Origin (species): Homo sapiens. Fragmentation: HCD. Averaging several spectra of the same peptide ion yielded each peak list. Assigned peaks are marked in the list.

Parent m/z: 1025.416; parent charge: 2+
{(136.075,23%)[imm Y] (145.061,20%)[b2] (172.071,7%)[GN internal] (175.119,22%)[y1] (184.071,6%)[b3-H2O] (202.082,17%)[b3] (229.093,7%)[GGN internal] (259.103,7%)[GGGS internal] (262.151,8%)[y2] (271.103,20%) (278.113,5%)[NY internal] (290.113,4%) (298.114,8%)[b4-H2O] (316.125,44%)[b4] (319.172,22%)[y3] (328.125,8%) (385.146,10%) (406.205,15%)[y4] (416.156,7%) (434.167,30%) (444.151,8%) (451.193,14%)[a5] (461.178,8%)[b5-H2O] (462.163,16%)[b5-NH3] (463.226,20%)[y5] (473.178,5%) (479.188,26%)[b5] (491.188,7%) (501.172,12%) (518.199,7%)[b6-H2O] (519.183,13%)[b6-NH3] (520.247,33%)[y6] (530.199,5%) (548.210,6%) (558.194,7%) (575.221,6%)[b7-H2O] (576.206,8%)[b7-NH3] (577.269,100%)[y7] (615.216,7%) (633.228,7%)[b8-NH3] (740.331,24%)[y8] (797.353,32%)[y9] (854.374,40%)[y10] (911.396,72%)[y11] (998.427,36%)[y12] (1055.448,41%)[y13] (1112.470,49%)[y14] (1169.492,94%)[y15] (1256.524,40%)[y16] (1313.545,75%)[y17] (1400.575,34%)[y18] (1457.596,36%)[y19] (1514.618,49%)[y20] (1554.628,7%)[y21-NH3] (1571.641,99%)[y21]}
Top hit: SGGNYGGGSGSGGGSGGGYGGGSGSR
ID confidence: 99%
Runners-up: none
Molecular formula: C78H116N30O36
Species: Homo sapiens